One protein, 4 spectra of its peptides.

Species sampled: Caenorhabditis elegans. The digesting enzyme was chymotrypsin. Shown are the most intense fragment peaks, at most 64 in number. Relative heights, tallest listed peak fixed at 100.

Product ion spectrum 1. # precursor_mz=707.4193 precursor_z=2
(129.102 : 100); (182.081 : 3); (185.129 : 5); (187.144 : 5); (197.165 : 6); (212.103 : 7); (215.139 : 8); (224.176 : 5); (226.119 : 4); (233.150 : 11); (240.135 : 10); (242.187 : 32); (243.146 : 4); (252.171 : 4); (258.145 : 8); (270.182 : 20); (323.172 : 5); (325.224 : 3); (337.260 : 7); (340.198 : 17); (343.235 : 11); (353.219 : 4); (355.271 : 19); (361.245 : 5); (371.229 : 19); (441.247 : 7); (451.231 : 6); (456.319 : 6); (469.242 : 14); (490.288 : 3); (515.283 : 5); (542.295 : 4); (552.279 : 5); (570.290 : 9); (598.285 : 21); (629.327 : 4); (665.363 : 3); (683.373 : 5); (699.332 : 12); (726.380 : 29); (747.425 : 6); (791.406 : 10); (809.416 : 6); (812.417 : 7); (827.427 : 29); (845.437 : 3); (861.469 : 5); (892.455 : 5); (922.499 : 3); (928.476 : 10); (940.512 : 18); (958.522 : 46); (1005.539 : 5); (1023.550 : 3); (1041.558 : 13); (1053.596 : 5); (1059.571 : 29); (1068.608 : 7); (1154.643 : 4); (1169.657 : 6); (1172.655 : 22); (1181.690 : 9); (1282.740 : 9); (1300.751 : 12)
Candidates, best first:
- IKITPNKEEKTL (0.99)
Fragment ions: 215.139 y2-H2O, 224.176 b2-H2O, 233.150 y2, 242.187 b2, 337.260 b3-H2O, 340.198 internal PNK, 343.235 y3-H2O, 355.271 b3, 361.245 y3, 441.247 internal TPNK, 456.319 b4, 469.242 internal PNKE, 490.288 y4, 515.283 internal KEEK, 598.285 internal PNKEE, 726.380 internal PNKEEK, 747.425 y6, 861.469 y7, 940.512 y8-H2O, 958.522 y8, 1041.558 y9-H2O, 1053.596 b9, 1059.571 y9, 1154.643 y10-H2O, 1172.655 y10, 1181.690 b10, 1282.740 b11, 1300.751 y11

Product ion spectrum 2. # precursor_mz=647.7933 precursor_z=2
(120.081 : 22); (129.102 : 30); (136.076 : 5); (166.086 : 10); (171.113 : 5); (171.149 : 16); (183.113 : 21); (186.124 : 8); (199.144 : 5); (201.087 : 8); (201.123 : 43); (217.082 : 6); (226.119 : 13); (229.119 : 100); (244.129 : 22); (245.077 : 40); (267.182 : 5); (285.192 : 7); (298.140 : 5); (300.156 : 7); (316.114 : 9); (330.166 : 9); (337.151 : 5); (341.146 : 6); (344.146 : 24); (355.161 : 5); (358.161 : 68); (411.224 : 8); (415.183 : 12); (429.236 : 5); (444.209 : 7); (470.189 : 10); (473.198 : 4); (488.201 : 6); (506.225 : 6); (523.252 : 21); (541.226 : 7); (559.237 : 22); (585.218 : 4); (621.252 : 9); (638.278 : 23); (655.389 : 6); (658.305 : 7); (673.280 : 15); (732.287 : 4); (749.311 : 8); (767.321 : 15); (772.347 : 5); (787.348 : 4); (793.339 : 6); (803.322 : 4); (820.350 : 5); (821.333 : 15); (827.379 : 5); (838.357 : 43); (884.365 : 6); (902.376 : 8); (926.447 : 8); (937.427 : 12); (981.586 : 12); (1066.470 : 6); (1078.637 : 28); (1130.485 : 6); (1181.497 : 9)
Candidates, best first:
- IDEVAEDKDNF (0.99)
Fragment ions: 120.081 immonium F, 166.086 y1, 171.113 internal VA, 201.087 internal AE, 201.123 a2, 217.082 internal DE-CO, 229.119 b2, 244.129 internal DK, 245.077 internal DE, 300.156 internal EVA, 316.114 internal AED, 330.166 a3, 344.146 internal DEV, 358.161 b3, 415.183 internal DEVA, 444.209 internal AEDK, 473.198 internal DKDN, 488.201 internal EDKD, 506.225 y4-NH3, 523.252 y4, 621.252 y5-NH3, 638.278 y5, 749.311 y6-H2O, 767.321 y6, 820.350 y7-H2O, 821.333 y7-NH3, 838.357 y7, 937.427 y8, 1066.470 y9, 1181.497 y10

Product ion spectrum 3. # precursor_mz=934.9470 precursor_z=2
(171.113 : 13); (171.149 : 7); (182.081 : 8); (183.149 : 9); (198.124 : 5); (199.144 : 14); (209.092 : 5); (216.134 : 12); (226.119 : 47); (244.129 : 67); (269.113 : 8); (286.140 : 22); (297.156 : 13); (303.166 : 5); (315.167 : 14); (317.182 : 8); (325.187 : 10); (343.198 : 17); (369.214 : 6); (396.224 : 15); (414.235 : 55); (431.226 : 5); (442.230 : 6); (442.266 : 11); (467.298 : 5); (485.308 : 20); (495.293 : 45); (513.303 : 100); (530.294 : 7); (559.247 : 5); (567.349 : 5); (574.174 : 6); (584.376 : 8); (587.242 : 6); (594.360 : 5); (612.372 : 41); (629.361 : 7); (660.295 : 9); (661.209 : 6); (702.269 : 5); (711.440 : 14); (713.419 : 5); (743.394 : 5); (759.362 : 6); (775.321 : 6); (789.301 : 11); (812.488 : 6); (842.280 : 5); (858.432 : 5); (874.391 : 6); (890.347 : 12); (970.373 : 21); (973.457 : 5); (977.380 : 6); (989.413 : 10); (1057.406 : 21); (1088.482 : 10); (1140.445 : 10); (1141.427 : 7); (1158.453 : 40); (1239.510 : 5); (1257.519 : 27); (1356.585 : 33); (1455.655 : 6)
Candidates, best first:
- VADKVVVTSKNNDDDSY (0.99)
Fragment ions: 171.113 b2, 171.149 internal VV-CO, 182.081 y1, 198.124 internal SK-H2O, 199.144 internal VV, 216.134 internal SK, 244.129 internal DK, 269.113 y2, 286.140 b3, 315.167 internal ADK, 317.182 internal TSK, 343.198 internal DKV, 396.224 b4-H2O, 414.235 b4, 431.226 internal TSKN, 442.266 internal DKVV, 485.308 a5, 495.293 b5-H2O, 513.303 b5, 584.376 a6, 594.360 b6-H2O, 612.372 b6, 711.440 b7, 812.488 b8, 842.280 y7, 970.373 y8, 1057.406 y9, 1140.445 y10-H2O, 1141.427 y10-NH3, 1158.453 y10, 1239.510 y11-H2O, 1257.519 y11, 1356.585 y12, 1455.655 y13

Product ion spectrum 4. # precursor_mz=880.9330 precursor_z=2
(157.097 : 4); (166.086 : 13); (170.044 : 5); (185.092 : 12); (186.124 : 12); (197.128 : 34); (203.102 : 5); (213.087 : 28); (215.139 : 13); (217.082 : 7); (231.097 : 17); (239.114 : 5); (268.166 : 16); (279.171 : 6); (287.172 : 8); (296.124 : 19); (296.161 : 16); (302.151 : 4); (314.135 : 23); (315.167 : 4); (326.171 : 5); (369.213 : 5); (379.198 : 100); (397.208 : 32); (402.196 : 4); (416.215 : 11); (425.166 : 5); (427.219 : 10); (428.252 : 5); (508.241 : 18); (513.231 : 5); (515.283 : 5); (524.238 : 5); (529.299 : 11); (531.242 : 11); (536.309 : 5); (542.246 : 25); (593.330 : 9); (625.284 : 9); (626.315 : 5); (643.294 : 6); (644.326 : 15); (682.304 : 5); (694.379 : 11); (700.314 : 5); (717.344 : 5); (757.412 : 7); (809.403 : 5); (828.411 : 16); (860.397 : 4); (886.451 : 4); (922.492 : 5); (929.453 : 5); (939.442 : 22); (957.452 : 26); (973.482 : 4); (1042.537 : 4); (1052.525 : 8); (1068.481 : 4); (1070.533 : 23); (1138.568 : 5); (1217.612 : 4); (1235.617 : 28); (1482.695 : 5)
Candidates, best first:
- (-17.03)-QALTEPSELDTGKELF (0.99)
Fragment ions: 166.086 y1, 268.166 a3, 279.171 y2, 287.172 internal TGK, 296.124 internal EPS-H2O, 296.161 b3, 314.135 internal EPS, 315.167 internal GKE, 369.213 a4, 379.198 b4-H2O, 397.208 b4, 402.196 internal DTGK, 416.215 internal TGKE, 427.219 internal PSEL, 428.252 internal GKEL, 508.241 b5-H2O, 536.309 y4, 542.246 internal PSELD, 593.330 y5, 643.294 internal PSELDT, 694.379 y6, 809.403 y7, 922.492 y8, 1138.568 y10, 1217.612 y11-H2O, 1235.617 y11, 1482.695 b14

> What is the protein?
Heat shock protein 90 (hsp-90, Q18688).

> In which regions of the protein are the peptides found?
QALTEPSELDTGKELF (50-65), IKITPNKEEKTL (66-77), VADKVVVTSKNNDDDSY (132-148), IDEVAEDKDNF (395-405).

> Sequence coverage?
56 out of 702 residues (8%).